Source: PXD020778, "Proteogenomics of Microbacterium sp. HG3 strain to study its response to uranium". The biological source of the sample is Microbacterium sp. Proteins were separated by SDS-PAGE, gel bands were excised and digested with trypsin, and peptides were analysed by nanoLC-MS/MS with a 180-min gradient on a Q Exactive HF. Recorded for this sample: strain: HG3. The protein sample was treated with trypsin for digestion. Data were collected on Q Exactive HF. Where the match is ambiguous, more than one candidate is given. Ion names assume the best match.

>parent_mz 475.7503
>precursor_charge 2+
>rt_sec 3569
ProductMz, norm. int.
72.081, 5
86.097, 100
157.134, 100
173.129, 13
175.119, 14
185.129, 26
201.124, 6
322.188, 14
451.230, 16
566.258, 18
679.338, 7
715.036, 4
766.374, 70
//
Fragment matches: 175.119: y1 +R | 322.188: y2 +F | 451.230: y3 +E | 566.258: y4 +D | 679.338: y5 +L | 766.374: y6 +S | 185.129: b2 +AL | 157.134: a2 | 173.129: int LS-28 | 201.124: int LS | 86.097: imm. L/I
Candidate: ALSLDEFR
P(correct): 99%
Mods: none; Theoretical neutral mass: 949.4869 Da; Precursor mass error: -0.9 ppm; Intensity explained: 98%; Bond coverage: 6 of 7; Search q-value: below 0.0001; Residues the ladder does not order: A1-L2